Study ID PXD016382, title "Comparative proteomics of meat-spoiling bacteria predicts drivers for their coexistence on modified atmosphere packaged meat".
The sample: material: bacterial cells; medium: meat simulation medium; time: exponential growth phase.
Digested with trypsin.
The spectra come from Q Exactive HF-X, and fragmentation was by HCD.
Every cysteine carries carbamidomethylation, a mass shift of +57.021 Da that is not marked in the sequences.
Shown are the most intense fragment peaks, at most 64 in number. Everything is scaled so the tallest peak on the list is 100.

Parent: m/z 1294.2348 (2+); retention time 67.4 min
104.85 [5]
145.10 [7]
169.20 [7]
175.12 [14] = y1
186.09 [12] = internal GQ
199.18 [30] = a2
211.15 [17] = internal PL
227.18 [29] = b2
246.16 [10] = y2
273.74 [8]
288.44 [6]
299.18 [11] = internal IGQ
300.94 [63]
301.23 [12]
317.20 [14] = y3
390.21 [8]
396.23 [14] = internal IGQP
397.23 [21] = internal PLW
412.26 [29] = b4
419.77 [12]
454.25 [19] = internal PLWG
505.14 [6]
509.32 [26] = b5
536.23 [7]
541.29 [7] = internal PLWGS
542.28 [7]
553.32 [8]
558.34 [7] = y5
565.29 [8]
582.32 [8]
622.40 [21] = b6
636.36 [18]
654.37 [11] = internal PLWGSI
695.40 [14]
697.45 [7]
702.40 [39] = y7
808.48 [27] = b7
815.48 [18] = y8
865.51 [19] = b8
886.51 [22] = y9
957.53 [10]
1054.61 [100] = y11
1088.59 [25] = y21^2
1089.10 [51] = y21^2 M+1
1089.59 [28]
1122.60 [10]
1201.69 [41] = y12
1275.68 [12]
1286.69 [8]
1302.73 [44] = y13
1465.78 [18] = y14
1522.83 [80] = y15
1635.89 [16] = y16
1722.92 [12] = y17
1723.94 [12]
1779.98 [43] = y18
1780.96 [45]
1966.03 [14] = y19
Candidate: LIGQPLWGSIGYTFPAALGSQLAAR (90%)
Modified residues: none
Calculated mass: 2586.3958 Da
Error: +22.9 ppm
Explained intensity: 72%
Observed mass: 2586.455 Da
Order taken from the database: G3-Q4, P15-A16, G19-S20, Q21-L22